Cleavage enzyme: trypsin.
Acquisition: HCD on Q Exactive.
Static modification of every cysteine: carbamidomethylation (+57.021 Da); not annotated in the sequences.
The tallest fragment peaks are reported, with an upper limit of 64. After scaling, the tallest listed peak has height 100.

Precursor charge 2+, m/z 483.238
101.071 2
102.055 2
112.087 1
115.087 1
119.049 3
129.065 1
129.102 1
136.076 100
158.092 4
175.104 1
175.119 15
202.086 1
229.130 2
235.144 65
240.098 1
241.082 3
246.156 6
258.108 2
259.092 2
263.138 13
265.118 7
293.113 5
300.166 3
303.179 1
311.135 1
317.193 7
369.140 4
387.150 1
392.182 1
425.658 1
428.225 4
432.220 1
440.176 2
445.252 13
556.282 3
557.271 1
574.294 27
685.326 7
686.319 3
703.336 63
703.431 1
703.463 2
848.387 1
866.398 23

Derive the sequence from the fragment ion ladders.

With a charge of 2+, the precursor at m/z 483.238 amounts to 964.461 Da as a neutral molecule.

y series, read from the C-terminus, starting from water plus a proton (19.018):
y1 175.119: +156.101 = R
y2 246.156: +71.037 = A
y3 317.193: +71.037 = A
y4 445.252: +128.059 = Q
y5 574.294: +129.042 = E
y6 703.336: +129.042 = E
y7 866.398: +163.062 = Y
Gap between the last y ion and the whole peptide (MH+): 99.07 = V

b series, read from the N-terminus, beginning at a proton (1.007):
b2 263.138: +262.131 = a gap that fits V + Y (order open)
b3 392.182: +129.044 = E

Sequence matched: VYEEQAAR (theoretical mass 964.461 Da).

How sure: 99%
Fragment annotation: 175.119 (y1 +R); 246.156 (y2 +A); 317.193 (y3 +A); 445.252 (y4 +Q); 574.294 (y5 +E); 703.336 (y6 +E); 866.398 (y7 +Y); 263.138 (b2 +VY); 392.182 (b3 +E); 158.092 (y1-NH3); 229.130 (y2-NH3); 300.166 (y3-NH3); 428.225 (y4-NH3); 556.282 (y5-H2O); 557.271 (y5-NH3); 685.326 (y6-H2O); 848.387 (y7-H2O); 235.144 (a2); 240.098 (internal EQ-H2O); 241.082 (internal EE-H2O); 258.108 (internal EQ); 259.092 (internal EE); 265.118 (internal YE-CO); 293.113 (internal YE); 369.140 (internal EEQ-H2O); 387.150 (internal EEQ); 101.071 (Imm-Q); 102.055 (Imm-E); 112.087 (Imm-R-NH3); 136.076 (Imm-Y)